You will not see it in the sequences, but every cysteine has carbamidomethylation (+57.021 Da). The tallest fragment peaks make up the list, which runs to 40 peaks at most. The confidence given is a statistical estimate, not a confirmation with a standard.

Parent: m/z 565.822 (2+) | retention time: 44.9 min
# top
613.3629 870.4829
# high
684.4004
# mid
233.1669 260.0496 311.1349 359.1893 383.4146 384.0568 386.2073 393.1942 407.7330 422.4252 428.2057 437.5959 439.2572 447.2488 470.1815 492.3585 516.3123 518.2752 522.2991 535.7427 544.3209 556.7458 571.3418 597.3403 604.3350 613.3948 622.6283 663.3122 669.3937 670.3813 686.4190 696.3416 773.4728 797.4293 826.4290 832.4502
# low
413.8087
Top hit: FLWAPLIDR
Assignment confidence: 0.99
Chemical formula: C56H83N13O12; Calculated mass: 1129.6284 Da; Explained intensity: 49%; Backbone bonds with an ion: 4 of 8; From protein: AmpG protein (CCNA_00136, A0A0H3C4J9); Species: Caulobacter vibrioides; Residues whose order the peaks leave open: F1-L2, L6-R9
Matched peaks: y4 (516.3123), y5 (613.3629), y6 (684.4004), y7 (870.4829), b4 (518.2752), y3-NH3 (386.2073), a2 (233.1669), PLID internal (439.2572)

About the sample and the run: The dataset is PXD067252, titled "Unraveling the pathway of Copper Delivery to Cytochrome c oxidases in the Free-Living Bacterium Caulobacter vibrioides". The sample comes from Caulobacter vibrioides NA1000. Recorded for this sample: strain: NA1000; material: whole cells. Digested with trypsin. Data were collected on timsTOF Pro.